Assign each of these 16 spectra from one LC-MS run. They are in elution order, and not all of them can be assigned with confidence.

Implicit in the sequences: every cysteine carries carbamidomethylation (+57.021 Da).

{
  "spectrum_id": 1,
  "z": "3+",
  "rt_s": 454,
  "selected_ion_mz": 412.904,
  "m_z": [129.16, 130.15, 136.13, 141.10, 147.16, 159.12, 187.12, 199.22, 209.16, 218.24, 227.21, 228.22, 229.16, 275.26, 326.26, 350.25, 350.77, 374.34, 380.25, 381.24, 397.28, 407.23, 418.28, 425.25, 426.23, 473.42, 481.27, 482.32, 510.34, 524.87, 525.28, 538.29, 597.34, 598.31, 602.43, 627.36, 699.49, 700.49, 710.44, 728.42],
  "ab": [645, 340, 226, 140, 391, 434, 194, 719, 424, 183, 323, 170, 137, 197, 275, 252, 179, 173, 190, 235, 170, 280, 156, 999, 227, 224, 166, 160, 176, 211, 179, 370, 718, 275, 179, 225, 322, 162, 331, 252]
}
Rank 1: HASEIPEVVKK
Reliability: high, 99%
Molecular formula: C55H93N15O17 | Calculated monoisotopic mass: 1235.6874 Da | Share of listed intensity explained: 41% | Protein's organism: Nitrosopumilus maritimus
Assigned peaks: y1-H2O at 129.16, y1 at 147.16, b2 at 209.16, y2 at 275.26, y6 2+ at 350.25, y3 at 374.34, a4 at 397.28, b4 at 425.25, b4 M+1 at 426.23, y4 at 473.42, b5 at 538.29, y5 at 602.43, y6 at 699.49, y6 M+1 at 700.49

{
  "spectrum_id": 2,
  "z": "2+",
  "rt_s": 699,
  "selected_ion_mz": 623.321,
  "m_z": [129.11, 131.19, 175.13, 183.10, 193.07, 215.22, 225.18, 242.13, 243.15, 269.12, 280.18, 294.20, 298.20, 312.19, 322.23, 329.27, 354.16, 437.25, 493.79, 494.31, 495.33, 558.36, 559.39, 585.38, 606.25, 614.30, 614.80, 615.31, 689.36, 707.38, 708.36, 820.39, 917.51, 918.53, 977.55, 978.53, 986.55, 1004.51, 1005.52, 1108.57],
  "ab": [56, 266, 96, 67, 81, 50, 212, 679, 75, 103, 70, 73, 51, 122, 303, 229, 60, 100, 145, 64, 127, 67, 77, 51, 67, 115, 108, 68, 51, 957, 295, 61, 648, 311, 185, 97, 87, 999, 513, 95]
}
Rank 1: LQSPIPDSSSSK
Reliability: fairly high, 90%
Molecular formula: C52H88N14O21 | Calculated monoisotopic mass: 1244.6248 Da | Share of listed intensity explained: 71% | Protein's organism: Nitrosopumilus maritimus
Assigned peaks: y1-H2O at 129.11, b2-NH3 at 225.18, b2 at 242.13, b3-NH3 at 312.19, b3 at 329.27, y7 2+ at 354.16, y10-H2O 2+ at 493.79, y5 at 495.33, parent-H2O 2+ at 614.30, y7-H2O at 689.36, y7 at 707.38, y7 M+1 at 708.36, y9 at 917.51, y9 M+1 at 918.53, y10-H2O at 986.55, y10 at 1004.51, y10 M+1 at 1005.52

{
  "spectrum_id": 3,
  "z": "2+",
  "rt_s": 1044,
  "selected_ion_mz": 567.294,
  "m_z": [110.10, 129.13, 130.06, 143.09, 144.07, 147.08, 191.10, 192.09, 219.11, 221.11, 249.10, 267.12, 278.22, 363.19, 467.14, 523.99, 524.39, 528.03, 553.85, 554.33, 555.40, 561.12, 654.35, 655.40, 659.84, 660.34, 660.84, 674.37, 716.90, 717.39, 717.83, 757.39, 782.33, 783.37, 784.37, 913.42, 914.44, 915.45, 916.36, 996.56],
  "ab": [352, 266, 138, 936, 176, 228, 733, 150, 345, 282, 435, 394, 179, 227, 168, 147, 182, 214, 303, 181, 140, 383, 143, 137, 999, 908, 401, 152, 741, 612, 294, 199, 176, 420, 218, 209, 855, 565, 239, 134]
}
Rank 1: HGITSFNMVK
Reliability: fairly high, 90%
Molecular formula: C50H80N14O14S | Calculated monoisotopic mass: 1132.5699 Da | Share of listed intensity explained: 8% | Protein's organism: Nitrosopumilus maritimus
Assigned peaks: y1-H2O at 129.13, y1 at 147.08, y6 2+ at 363.19, b7 at 757.39, y9 at 996.56

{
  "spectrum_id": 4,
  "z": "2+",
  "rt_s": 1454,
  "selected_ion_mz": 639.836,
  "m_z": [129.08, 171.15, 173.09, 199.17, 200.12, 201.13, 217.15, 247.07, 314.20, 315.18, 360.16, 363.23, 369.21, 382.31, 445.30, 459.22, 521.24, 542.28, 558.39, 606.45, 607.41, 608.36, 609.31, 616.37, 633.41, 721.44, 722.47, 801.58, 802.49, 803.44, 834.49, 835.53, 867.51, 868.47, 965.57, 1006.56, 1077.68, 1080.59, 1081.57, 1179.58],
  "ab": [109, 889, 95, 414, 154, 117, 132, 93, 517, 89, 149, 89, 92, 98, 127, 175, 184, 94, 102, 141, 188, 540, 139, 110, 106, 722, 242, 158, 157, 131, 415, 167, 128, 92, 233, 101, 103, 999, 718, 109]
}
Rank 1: VVDMLLSSASEK
Reliability: high, 99%
Molecular formula: C54H95N13O20S | Calculated monoisotopic mass: 1277.6537 Da | Share of listed intensity explained: 71% | Protein's organism: Nitrosopumilus maritimus
Assigned peaks: y1-H2O at 129.08, a2 at 171.15, b2 at 199.17, b3 at 314.20, y3 at 363.23, b4 at 445.30, y5 at 521.24, b5 at 558.39, y6 at 608.36, y6 M+1 at 609.31, y7 at 721.44, y7 M+1 at 722.47, y8 at 834.49, y8 M+1 at 835.53, y9 at 965.57, y10 at 1080.59, y10 M+1 at 1081.57, y11 at 1179.58

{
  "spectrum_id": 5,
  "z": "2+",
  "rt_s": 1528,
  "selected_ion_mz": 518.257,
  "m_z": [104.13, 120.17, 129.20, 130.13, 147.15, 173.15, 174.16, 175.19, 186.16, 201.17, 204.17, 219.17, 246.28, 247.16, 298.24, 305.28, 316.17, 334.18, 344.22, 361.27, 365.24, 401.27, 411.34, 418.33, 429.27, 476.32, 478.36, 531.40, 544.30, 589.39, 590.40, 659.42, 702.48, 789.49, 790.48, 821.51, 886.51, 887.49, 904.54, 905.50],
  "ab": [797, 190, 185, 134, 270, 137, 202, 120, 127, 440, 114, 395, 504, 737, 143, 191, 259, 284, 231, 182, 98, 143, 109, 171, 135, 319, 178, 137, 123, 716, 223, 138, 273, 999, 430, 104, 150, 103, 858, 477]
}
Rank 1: MDSLLDDVK
Reliability: high, 99%
Molecular formula: C43H74N10O17S | Calculated monoisotopic mass: 1034.4954 Da | Share of listed intensity explained: 62% | Protein's organism: Nitrosopumilus maritimus
Assigned peaks: y1-H2O at 129.20, y1 at 147.15, a2 at 219.17, y2 at 246.28, b2 at 247.16, b3-H2O at 316.17, b3 at 334.18, y3-NH3 at 344.22, y3 at 361.27, b4-H2O at 429.27, y4 at 476.32, y5 at 589.39, y5 M+1 at 590.40, y6 at 702.48, y7 at 789.49, y8-H2O at 886.51, y8 at 904.54, y8 M+1 at 905.50

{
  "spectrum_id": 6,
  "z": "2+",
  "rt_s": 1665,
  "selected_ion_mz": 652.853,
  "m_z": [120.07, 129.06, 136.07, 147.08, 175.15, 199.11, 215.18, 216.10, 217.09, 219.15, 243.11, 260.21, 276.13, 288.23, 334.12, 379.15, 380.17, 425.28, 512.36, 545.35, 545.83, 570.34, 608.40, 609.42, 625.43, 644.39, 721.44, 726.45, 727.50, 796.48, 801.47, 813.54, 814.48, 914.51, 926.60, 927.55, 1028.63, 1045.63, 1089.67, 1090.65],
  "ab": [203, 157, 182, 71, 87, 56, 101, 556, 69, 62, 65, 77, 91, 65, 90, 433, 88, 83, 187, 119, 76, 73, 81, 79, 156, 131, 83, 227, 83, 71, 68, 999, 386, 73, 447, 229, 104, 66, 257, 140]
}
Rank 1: TNYLSTISHLR
Reliability: high, 99%
Molecular formula: C57H93N17O18 | Calculated monoisotopic mass: 1303.6884 Da | Share of listed intensity explained: 74% | Protein's organism: Nitrosopumilus maritimus
Assigned peaks: immonium Y at 136.07, y1 at 175.15, b2-NH3 at 199.11, b2 at 216.10, y2 at 288.23, b3 at 379.15, b3 M+1 at 380.17, y3 at 425.28, y4 at 512.36, y9 2+ at 545.35, y5-NH3 at 608.40, y5 at 625.43, y6 at 726.45, y6 M+1 at 727.50, y7-NH3 at 796.48, y7 at 813.54, y7 M+1 at 814.48, y8 at 926.60, y8 M+1 at 927.55, y9 at 1089.67, y9 M+1 at 1090.65

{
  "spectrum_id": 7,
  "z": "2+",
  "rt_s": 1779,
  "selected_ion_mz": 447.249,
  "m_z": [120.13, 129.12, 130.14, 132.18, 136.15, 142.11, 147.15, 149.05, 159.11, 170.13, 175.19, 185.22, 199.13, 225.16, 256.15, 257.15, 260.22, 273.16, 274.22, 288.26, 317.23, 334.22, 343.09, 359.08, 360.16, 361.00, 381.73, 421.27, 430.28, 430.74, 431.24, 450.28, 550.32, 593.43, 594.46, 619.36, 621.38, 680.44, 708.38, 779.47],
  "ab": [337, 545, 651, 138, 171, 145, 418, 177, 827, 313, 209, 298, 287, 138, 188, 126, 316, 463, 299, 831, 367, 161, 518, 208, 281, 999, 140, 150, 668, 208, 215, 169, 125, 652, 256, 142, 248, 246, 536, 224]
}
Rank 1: NWYIGLK
Reliability: high, 99%
Molecular formula: C44H64N10O10 | Calculated monoisotopic mass: 892.4807 Da | Share of listed intensity explained: 42% | Protein's organism: Nitrosopumilus maritimus
Assigned peaks: y1-H2O at 129.12, y1-NH3 at 130.14, immonium Y at 136.15, y1 at 147.15, immonium W at 159.11, y2 at 260.22, a2 at 273.16, y3 at 317.23, y4 at 430.28, y5 at 593.43, y5 M+1 at 594.46, y6 at 779.47

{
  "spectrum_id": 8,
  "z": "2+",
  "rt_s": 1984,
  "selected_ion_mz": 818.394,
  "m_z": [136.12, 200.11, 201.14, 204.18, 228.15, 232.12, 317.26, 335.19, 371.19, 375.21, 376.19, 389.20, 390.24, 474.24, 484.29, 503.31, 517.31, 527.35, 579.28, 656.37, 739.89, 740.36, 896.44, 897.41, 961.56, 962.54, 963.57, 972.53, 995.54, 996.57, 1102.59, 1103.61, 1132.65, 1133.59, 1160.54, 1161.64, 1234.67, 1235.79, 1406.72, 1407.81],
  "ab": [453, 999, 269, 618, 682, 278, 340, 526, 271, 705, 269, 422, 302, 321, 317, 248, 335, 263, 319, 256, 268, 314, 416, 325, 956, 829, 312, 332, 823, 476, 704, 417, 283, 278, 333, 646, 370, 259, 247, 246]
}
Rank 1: YGNAQGQDLWDAIGK
Reliability: fairly high, 90%
Molecular formula: C72H106N20O24 | Calculated monoisotopic mass: 1634.7689 Da | Share of listed intensity explained: 23% | Protein's organism: Nitrosopumilus maritimus
Assigned peaks: y2 at 204.18, y3 at 317.26, b3 at 335.19, y4-NH3 at 371.19, b4-NH3 at 389.20, y5 at 503.31, b5-NH3 at 517.31, y10 at 1102.59, y10 M+1 at 1103.61

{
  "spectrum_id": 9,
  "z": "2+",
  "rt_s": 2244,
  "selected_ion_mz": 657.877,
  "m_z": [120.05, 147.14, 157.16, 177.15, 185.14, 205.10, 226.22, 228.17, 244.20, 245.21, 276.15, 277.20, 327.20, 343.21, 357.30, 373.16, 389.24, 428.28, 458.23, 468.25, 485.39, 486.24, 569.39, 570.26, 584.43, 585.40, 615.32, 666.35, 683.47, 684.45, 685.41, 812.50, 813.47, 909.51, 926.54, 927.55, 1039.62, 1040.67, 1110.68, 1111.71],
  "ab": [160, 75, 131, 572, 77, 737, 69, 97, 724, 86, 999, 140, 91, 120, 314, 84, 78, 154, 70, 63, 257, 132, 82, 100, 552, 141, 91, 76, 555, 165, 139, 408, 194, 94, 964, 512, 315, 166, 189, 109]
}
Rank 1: GFALNEVVQLPK
Reliability: high, 99%
Molecular formula: C61H99N15O17 | Calculated monoisotopic mass: 1313.7343 Da | Share of listed intensity explained: 83% | Protein's organism: Nitrosopumilus maritimus
Assigned peaks: immonium F at 120.05, y1 at 147.14, a2 at 177.15, b2 at 205.10, y2-H2O at 226.22, y2 at 244.20, b3 at 276.15, y3 at 357.30, b4 at 389.24, y4-NH3 at 468.25, y4 at 485.39, y5 at 584.43, y5 M+1 at 585.40, b6-NH3 at 615.32, y6-NH3 at 666.35, y6 at 683.47, y6 M+1 at 684.45, y7 at 812.50, y8-NH3 at 909.51, y8 at 926.54, y8 M+1 at 927.55, y9 at 1039.62, y9 M+1 at 1040.67, y10 at 1110.68, y10 M+1 at 1111.71

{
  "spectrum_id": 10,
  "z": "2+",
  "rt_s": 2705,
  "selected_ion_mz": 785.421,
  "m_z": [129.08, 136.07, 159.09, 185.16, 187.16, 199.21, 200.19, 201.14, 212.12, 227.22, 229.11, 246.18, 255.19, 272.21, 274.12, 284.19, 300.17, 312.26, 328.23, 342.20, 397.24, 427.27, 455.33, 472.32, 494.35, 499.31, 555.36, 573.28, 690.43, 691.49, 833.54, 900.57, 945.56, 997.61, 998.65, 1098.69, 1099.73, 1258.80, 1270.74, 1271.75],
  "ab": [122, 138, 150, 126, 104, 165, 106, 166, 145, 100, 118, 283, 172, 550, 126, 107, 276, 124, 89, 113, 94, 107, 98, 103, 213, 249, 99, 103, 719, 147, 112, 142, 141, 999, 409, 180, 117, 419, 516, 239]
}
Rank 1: WLGDTPPIPGELFK
Reliability: fairly high, 90%
Molecular formula: C76H112N16O20 | Calculated monoisotopic mass: 1568.8239 Da | Share of listed intensity explained: 59% | Protein's organism: Nitrosopumilus maritimus
Assigned peaks: y1-H2O at 129.08, a2 at 272.21, b2 at 300.17, b4 at 472.32, y9 2+ at 499.31, b5-H2O at 555.36, b5 at 573.28, y6 at 690.43, y6 M+1 at 691.49, y8 at 900.57, y9 at 997.61, y9 M+1 at 998.65, y10 at 1098.69, y10 M+1 at 1099.73, y12 at 1270.74, y12 M+1 at 1271.75

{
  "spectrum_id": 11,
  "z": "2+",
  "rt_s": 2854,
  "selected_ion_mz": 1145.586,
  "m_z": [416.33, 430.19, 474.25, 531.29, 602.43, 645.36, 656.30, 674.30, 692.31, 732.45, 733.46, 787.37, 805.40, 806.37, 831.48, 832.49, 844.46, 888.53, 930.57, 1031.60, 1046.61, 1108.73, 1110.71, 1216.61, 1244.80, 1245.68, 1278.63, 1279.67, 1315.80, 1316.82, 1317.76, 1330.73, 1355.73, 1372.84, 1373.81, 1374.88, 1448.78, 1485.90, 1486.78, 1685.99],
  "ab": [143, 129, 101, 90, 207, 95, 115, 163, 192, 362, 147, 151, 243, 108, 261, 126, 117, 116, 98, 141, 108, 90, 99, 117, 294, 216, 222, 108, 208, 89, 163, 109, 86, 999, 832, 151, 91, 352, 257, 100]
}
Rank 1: IDESCSLIGAVNTVVSNDGVLK
Reliability: high, 99%
Molecular formula: C96H164N26O36S | Calculated monoisotopic mass: 2289.1522 Da | Share of listed intensity explained: 75% | Protein's organism: Nitrosopumilus maritimus
Assigned peaks: y4 at 416.33, y5 at 531.29, y6 at 645.36, b6-H2O at 674.30, b6 at 692.31, y7 at 732.45, y7 M+1 at 733.46, b7-H2O at 787.37, b7 at 805.40, b7 M+1 at 806.37, y8 at 831.48, y8 M+1 at 832.49, y9 at 930.57, y10 at 1031.60, b10 at 1046.61, y12 at 1244.80, y12 M+1 at 1245.68, y13 at 1315.80, y13 M+1 at 1316.82, y14-NH3 at 1355.73, y14 at 1372.84, y14 M+1 at 1373.81, y15 at 1485.90, y15 M+1 at 1486.78, y17 at 1685.99

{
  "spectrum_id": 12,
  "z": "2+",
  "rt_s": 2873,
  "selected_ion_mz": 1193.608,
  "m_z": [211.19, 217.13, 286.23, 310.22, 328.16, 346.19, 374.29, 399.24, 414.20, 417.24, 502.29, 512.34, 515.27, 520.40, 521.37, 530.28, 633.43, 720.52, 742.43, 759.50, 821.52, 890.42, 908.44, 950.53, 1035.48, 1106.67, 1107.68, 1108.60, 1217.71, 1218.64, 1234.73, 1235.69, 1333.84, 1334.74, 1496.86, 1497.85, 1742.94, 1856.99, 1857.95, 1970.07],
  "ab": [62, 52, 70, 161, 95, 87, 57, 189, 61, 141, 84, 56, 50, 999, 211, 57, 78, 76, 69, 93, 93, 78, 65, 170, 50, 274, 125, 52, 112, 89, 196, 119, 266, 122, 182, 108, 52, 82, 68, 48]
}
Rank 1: MLTALNDMYVQGVETSIPLYK
Reliability: high, 99%
Molecular formula: C107H172N24O33S2 | Calculated monoisotopic mass: 2385.1960 Da | Share of listed intensity explained: 92% | Protein's organism: Nitrosopumilus maritimus
Assigned peaks: a2 at 217.13, y2 at 310.22, b3-H2O at 328.16, b3 at 346.19, b4-H2O at 399.24, b4 at 417.24, a5 or y4-H2O at 502.29, b5-H2O at 512.34, y4 at 520.40, y4 M+1 at 521.37, b5 at 530.28, y5 at 633.43, y6 at 720.52, b7-NH3 at 742.43, b7 at 759.50, y7 at 821.52, b8 at 890.42, y8 at 950.53, b9-H2O at 1035.48, y10 at 1106.67, y10 M+1 at 1107.68, y11-NH3 at 1217.71, y11-NH3 M+1 at 1218.64, y11 at 1234.73, y11 M+1 at 1235.69, y12 at 1333.84, y12 M+1 at 1334.74, y13 at 1496.86, y13 M+1 at 1497.85, y15 at 1742.94, y16 at 1856.99, y16 M+1 at 1857.95, y17 at 1970.07

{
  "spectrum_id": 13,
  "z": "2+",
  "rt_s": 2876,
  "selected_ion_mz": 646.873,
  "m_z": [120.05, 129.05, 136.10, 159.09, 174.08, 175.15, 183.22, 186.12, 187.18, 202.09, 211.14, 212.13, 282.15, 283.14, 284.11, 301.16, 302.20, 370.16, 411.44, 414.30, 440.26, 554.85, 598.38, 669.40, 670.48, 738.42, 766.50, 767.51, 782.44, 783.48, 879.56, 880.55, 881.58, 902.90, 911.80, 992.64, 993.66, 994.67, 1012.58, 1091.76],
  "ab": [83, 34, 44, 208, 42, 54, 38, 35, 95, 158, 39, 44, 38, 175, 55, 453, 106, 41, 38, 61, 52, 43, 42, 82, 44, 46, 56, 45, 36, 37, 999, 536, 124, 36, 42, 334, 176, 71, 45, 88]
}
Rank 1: NSVLPLAIFYR
Reliability: high, 99%
Molecular formula: C62H97N15O15 | Calculated monoisotopic mass: 1291.7289 Da | Share of listed intensity explained: 72% | Protein's organism: Nitrosopumilus maritimus
Assigned peaks: immonium F at 120.05, immonium Y at 136.10, a2 at 174.08, y1 at 175.15, b2 at 202.09, b3-H2O at 283.14, b3 at 301.16, b4 at 414.30, y7 2+ at 440.26, y4 at 598.38, y5 at 669.40, y5 M+1 at 670.48, y6 at 782.44, y7 at 879.56, y7 M+1 at 880.55, y8 at 992.64, y8 M+1 at 993.66, y9 at 1091.76

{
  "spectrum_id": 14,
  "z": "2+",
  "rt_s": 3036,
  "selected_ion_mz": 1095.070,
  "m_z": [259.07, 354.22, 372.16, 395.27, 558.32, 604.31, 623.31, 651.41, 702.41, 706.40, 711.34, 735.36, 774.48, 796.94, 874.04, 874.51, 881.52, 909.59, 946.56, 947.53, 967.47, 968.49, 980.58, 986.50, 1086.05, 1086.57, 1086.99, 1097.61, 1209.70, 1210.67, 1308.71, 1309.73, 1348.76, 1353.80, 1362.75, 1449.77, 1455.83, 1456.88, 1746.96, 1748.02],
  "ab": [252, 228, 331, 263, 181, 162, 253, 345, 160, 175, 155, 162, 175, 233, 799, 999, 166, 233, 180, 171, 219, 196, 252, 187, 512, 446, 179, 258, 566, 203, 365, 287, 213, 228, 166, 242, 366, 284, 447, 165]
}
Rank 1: EELAPGHFVLPTQFLDFTK
Reliability: high, 99%
Molecular formula: C104H153N23O29 | Calculated monoisotopic mass: 2188.1205 Da | Share of listed intensity explained: 56% | Protein's organism: Nitrosopumilus maritimus
Assigned peaks: b2 at 259.07, b3-H2O at 354.22, b3 at 372.16, y3 at 395.27, y5 at 623.31, a7 at 706.40, y13 2+ at 796.94, y15 2+ at 874.04, b8 or y7-NH3 at 881.52, y16 2+ at 909.59, b9 at 980.58, parent-H2O 2+ at 1086.05, y10 at 1209.70, y10 M+1 at 1210.67, y11 at 1308.71, y11 M+1 at 1309.73, y12 at 1455.83, y12 M+1 at 1456.88, y15 at 1746.96, y15 M+1 at 1748.02

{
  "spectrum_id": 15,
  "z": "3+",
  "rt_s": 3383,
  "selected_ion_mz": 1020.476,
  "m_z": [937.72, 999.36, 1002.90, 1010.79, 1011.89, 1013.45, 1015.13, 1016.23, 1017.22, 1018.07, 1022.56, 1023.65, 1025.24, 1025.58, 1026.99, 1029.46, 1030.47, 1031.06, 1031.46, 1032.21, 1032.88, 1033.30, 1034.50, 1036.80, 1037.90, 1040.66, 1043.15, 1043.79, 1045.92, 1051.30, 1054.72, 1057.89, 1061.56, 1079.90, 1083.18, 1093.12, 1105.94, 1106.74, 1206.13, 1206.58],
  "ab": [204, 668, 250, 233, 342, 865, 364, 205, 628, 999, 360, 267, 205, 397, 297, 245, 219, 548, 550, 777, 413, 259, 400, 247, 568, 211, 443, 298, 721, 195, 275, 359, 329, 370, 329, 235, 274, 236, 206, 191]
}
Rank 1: AMNSFVIGMLEQVYGQGAFEHCGGVETK
Reliability: low, 60%
Other contenders: another sequence or form [low, 40%]
Assigned peaks: b19 2+ at 1022.56

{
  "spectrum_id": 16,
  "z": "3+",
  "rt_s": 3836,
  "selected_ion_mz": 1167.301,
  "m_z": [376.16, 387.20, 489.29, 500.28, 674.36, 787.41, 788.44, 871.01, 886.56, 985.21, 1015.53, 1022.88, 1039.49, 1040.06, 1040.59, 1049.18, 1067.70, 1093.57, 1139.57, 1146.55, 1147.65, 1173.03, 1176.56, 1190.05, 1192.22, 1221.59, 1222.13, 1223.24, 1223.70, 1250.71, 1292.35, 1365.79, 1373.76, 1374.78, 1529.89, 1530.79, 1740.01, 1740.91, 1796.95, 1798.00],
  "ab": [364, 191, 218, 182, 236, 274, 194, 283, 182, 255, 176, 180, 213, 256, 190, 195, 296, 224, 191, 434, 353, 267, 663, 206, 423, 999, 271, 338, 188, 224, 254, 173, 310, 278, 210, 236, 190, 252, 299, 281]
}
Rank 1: ISSLVTGGGASAGPPLGPALGPLGVNIMEVINAINDK
Reliability: fairly high, 90%
Molecular formula: C154H259N41O49S | Calculated monoisotopic mass: 3498.8756 Da | Share of listed intensity explained: 55% | Protein's organism: Nitrosopumilus maritimus
Assigned peaks: y3 at 376.16, y4 at 489.29, b5 at 500.28, y6 at 674.36, y7 at 787.41, y8 at 886.56, y9 at 1015.53, y20 2+ at 1040.06, y10 at 1146.55, y10 M+1 at 1147.65, y23 2+ at 1173.03, y24 2+ at 1221.59, b16 at 1365.79, y12 at 1373.76, y12 M+1 at 1374.78, y14 at 1529.89, y14 M+1 at 1530.79, y16 at 1740.01, y16 M+1 at 1740.91, y17 at 1796.95, y17 M+1 at 1798.00

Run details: Species sampled: Nitrosopumilus maritimus SCM1. Sample conditions: strain: SCM1; material: whole cells; medium: trace metal clean medium with 1 mM ammonia. Proteins were digested with trypsin. Instrument used: Orbitrap Fusion. Low-resolution MS/MS; allow 0.5 m/z on fragment masses.